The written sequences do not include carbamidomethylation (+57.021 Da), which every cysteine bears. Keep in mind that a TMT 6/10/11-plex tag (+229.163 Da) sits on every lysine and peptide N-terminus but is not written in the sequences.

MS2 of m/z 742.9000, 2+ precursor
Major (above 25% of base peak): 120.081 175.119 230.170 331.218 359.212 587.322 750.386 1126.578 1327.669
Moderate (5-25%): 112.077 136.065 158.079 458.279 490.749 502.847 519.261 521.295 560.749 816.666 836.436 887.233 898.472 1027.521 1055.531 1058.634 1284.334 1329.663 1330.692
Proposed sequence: EVEYFTGALAR (very high)
PTMs: only the fixed ones
Calculated monoisotopic mass: 1483.7874 Da
Mass error: -1.3 ppm
Share of listed intensity explained: 64%
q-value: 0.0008
Protein match: DNA oxidative demethylase ALKBH2 (ALKBH2, Q6NS38)
Protein positions: 88-98
Observed mass: 1483.785 Da
Order not shown by the fragments: F5-G7, A8-A10
Marked peaks: 120.081 = immonium F, 175.119 = y1, 230.170 = tag ion, 331.218 = a1, 359.212 = b1, 458.279 = b2, 587.322 = b3, 750.386 = b4, 898.472 = y8, 1027.521 = y9, 1055.531 = b7

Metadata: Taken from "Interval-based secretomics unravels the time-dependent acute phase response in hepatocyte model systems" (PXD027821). Taxonomy: Homo sapiens. Conditions of this sample: material: secretome (cell culture supernatant). The enzyme used for digestion was trypsin. Acquisition instrument: Q Exactive.